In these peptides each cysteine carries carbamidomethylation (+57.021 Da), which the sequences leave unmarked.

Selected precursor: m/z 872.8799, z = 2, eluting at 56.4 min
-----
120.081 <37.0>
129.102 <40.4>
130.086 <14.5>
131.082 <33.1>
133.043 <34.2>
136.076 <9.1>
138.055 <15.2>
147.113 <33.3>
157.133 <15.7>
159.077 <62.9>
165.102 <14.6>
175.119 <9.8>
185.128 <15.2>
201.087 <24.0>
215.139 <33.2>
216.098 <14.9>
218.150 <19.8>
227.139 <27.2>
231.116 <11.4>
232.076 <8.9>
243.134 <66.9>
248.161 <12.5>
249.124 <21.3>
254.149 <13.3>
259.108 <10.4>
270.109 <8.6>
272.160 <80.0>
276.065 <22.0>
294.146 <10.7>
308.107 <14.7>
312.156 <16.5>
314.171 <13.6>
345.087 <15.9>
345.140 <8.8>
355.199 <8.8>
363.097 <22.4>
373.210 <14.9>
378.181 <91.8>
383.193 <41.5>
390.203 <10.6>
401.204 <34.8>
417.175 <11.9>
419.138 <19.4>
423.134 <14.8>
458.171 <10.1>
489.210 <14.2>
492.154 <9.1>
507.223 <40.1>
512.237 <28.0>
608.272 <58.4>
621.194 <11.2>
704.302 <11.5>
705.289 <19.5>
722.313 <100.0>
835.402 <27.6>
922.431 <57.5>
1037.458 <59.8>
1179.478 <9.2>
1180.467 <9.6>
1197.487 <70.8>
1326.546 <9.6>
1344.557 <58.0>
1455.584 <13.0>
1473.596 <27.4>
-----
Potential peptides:
  SAIEFCDSINTECAK (almost certain)
Theoretical neutral mass: 1743.7444 Da
Precursor error: +0.5 ppm
Protein match: UDP-N-acetylmuramoyl-tripeptide--D-alanyl-D-alanine ligase (murF, Q73NF3)
Taxon: Treponema denticola
Order not shown by the fragments: S1-A2
Fragment ions: y1 +K = 147.113 | y2 +A = 218.150 | y3 +C = 378.181 | y4 +E = 507.223 | y5 +T = 608.272 | y6 +N = 722.313 | y7 +I = 835.402 | y8 +S = 922.431 | y9 +D = 1037.458 | y10 +C = 1197.487 | y11 +F = 1344.557 | y12 +E = 1473.596 | b2 +SA = 159.077 | b3 +I = 272.160 | b4 +E = 401.204 | y1-18 = 129.102 | y1-17 = 130.086 | y4-18 = 489.210 | y6-18 = 704.302 | y6-17 = 705.289 | y10-18 = 1179.478 | y10-17 = 1180.467 | y11-18 = 1326.546 | y12-18 = 1455.584 | b3-18 = 254.149 | b4-18 = 383.193 | a2 = 131.082 | a4 = 373.210 | internal AI-28 = 157.133 | internal AI = 185.128 | internal IE-28 = 215.139 | internal NT = 216.098 | internal CA = 232.076 | internal IE = 243.134 | internal CD = 276.065 | internal FC = 308.107 | internal AIE = 314.171 | internal CDS-18 = 345.087 | internal NTE = 345.140 | internal CDS = 363.097 | internal IEF = 390.203 | internal FCD = 423.134 | imm F = 120.081 | imm C(cam) = 133.043

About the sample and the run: The sample under study is from Treponema denticola ATCC 35405. The sample: strain: ATCC 35405. Protein digestion was performed with trypsin. Note that the instrument was Q Exactive.